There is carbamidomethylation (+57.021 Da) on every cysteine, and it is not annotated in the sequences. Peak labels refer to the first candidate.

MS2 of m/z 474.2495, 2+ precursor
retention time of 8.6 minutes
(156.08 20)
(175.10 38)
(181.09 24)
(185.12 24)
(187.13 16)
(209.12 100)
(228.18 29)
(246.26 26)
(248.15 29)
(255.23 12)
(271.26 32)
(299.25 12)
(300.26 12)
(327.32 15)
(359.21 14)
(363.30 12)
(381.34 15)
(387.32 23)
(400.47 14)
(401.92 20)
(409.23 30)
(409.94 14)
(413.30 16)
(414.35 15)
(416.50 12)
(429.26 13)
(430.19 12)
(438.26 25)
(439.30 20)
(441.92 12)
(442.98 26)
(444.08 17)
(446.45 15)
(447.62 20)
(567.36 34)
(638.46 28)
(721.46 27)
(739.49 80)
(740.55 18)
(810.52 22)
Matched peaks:
mz,ion
185.12,y1 +R[Label:13C(6)15N(4)]
300.26,y2 +D
567.36,y5 +PAV
638.46,y6 +A
739.49,y7 +T
810.52,y8 +A
209.12,b2 +HA
381.34,b4 +TA
721.46,y7-H2O
363.30,b4-H2O
181.09,a2
740.55,y7 13C
Proposed sequence: HATAPAVDR[Label:13C(6)15N(4)]
Estimated confidence: confident, 99%
Mods: a heavy SILAC label on R9
Formula: C33[13C]6H64N10[15N]4O13
Explained intensity: 42%
Bond coverage: 6 of 8
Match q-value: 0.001
Taxon: Saccharomyces cerevisiae
Observed mass: 946.484 Da

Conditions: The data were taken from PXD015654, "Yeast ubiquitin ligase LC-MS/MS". Taxonomy: Saccharomyces cerevisiae. Conditions of this sample: material: cells; medium: synthetic complete medium (SILAC light/heavy); time: early logarithmic phase. enzyme=trypsin. Instrument and fragmentation method: LTQ Orbitrap Velos, CID. Low-resolution MS/MS; allow 0.5 m/z on fragment masses.